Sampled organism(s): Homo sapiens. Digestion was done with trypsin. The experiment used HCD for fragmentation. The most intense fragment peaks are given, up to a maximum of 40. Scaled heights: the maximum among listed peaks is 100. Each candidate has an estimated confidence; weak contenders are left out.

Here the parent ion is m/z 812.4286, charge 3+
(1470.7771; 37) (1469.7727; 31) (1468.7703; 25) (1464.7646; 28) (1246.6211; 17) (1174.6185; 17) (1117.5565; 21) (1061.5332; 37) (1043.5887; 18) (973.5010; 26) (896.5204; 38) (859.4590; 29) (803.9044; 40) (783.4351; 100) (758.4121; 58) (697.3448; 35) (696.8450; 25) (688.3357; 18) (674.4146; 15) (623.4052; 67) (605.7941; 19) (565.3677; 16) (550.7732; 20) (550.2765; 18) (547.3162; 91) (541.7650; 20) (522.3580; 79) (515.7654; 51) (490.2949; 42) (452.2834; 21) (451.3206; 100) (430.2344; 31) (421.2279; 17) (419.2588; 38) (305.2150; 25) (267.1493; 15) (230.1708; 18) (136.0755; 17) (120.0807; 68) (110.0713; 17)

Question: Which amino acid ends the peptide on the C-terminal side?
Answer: Lysine, i.e. K.

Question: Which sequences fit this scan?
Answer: (+304.21)-NAGPNTNGSQFFIC(+57.02)TAK(+304.21) (99%)

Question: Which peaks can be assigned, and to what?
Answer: 120.0807 F immonium, 305.2150 whole tag, 419.2588 b1, 451.3206 y1, 490.2949 b2, 522.3580 y2, 547.3162 b3, 623.4052 y3, 758.4121 b5, 783.4351 y4, 859.4590 b6, 896.5204 y5, 973.5010 b7, 1043.5887 y6, 1117.5565 b9